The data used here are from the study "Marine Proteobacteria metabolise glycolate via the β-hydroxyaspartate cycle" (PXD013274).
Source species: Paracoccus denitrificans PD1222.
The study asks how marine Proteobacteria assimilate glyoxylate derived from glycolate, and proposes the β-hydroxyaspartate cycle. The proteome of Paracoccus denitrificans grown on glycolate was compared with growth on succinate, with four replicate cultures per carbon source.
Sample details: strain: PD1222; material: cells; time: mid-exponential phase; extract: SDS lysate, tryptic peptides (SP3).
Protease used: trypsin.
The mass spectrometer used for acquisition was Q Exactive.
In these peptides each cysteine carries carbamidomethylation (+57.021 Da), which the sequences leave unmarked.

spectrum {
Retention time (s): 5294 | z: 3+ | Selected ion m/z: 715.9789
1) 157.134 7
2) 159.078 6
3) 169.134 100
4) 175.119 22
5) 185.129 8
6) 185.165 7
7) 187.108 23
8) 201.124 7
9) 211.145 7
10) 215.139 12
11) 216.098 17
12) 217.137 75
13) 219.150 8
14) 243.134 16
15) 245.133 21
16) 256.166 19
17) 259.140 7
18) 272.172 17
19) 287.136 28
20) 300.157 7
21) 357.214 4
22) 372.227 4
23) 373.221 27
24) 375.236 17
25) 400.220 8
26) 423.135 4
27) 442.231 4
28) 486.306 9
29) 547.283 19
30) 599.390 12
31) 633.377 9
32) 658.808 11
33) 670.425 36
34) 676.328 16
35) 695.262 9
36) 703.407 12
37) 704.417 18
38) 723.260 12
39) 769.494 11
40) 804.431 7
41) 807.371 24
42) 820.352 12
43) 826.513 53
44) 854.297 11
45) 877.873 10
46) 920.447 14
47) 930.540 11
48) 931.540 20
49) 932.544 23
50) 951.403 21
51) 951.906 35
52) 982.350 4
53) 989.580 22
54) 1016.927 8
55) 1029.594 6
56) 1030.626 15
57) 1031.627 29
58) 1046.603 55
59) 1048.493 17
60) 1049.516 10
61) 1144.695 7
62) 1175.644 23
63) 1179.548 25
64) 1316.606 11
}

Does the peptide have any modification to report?
None to report.

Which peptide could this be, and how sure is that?
* LMFDCYHMQIMEGDISR (very high)

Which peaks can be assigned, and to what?
175.12 y1+
217.14 a2+
245.13 b2+
375.24 y3+
423.14 FDC internal
547.28 y5+
658.81 y11++
676.33 y6+
807.37 y7+
820.35 y13++
877.87 y14++
920.45 y8+
951.40 y15++
951.91 y15++ 13C
1016.93 y16++
1179.55 y10+
1316.61 y11+
Probably co-isolated: TGGAIVNIASISGLR, charge 2, m/z 714.91; its peaks: b2+ 159.08, b3+ 216.10, b4+ 287.14, b5+ 400.22, y7+ 703.41, y9+ 930.54